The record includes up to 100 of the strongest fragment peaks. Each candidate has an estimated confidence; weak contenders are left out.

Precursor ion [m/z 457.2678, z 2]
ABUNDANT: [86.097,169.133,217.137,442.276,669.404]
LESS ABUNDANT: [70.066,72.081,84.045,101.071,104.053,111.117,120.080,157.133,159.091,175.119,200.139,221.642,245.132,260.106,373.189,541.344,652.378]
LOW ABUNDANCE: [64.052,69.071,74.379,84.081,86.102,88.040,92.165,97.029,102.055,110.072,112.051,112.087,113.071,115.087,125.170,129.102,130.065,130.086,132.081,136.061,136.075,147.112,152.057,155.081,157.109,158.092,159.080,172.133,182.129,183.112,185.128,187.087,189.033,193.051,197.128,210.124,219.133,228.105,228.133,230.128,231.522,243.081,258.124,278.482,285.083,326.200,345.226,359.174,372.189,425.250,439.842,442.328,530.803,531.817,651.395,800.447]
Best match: LMQVPGLR
How sure: firm, 99%
Theoretical neutral mass: 912.5215 Da
Precursor error: -0.5 ppm
Explained intensity: 77%
Backbone bonds with an ion: 6 of 7
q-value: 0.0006
From protein: AraC-family transcriptional regulator (CCNA_01858, A0A0H3C7L0)
Residues: 67-74
Observed mass: 912.521 Da
Stretches of unproven order: G6-L7
Peaks accounted for: 175.119 y1, 345.226 y3, 442.276 y4, 221.642 y4++, 541.344 y5, 669.404 y6, 800.447 y7, 245.132 b2, 373.189 b3, 157.109 y1-H2O, 158.092 y1-NH3, 425.250 y4-NH3, 652.378 y6-NH3, 217.137 a2, 155.081 int(PG), 169.133 int(VP-CO), 197.128 int(VP), 200.139 int(QV-CO), 228.133 int(QV), 260.106 int(MQ), 359.174 int(MQV), 70.066 imm. P, 72.081 imm. V, 84.045 imm. Q-NH3, 86.097 imm. L/I, 101.071 imm. Q, 104.053 imm. M, 112.087 imm. R-NH3

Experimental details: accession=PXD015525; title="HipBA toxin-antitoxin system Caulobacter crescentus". The material is from Caulobacter vibrioides NA1000. Cells lysed by pressure disruption, TCA/acetone protein precipitation, Lys-C/trypsin digestion, SCX fractionation, Fe-IMAC phosphopeptide enrichment; nano-LC C18 reversed phase, Q Exactive data-dependent MS/MS, positive mode. Sample conditions: strain: NA1000; material: cells; genotype: wild type; time: exponential phase; medium: PYE; extract: SCX fraction, IMAC phosphopeptide enrichment. The sample was digested using trypsin. The instrument was Q Exactive, and the fragmentation method was HCD.